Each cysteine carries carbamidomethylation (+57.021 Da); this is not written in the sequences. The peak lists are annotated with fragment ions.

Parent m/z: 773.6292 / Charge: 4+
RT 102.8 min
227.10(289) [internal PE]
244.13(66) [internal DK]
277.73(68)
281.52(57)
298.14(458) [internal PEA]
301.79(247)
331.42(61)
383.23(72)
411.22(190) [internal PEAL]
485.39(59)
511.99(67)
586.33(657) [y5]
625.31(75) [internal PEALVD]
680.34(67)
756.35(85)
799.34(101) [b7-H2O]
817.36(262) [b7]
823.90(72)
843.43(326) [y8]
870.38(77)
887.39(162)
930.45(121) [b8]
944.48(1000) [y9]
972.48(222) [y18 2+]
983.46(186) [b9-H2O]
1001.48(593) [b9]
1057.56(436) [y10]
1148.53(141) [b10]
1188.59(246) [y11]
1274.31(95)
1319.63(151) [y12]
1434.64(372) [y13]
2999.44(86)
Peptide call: LDDKDETLAFPEALVDMMITAGEPGKER
How sure: 90%
Could also be: none
Monoisotopic mass: 3090.4890 Da
Error: -0.4 ppm
Backbone bonds with an ion: 11 of 27
Source protein: Uncharacterized protein (SMACR_03054, A0A8S8ZSN4)
Location: 119-146
Precursor neutral mass: 3090.488 Da
Residues the ladder does not order: L1-T7, P11-V15, A21-E23, P24-R28

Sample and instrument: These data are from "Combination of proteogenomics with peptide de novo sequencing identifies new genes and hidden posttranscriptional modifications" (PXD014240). The material is from Sordaria macrospora. The sample: strain: R19027 (wild type); genotype: wild type; genome: PRJNA391581; material: mycelium; time: 7 days; medium: BMM liquid medium; method: trypsin digestion, pH 8. The proteins were cleaved with trypsin.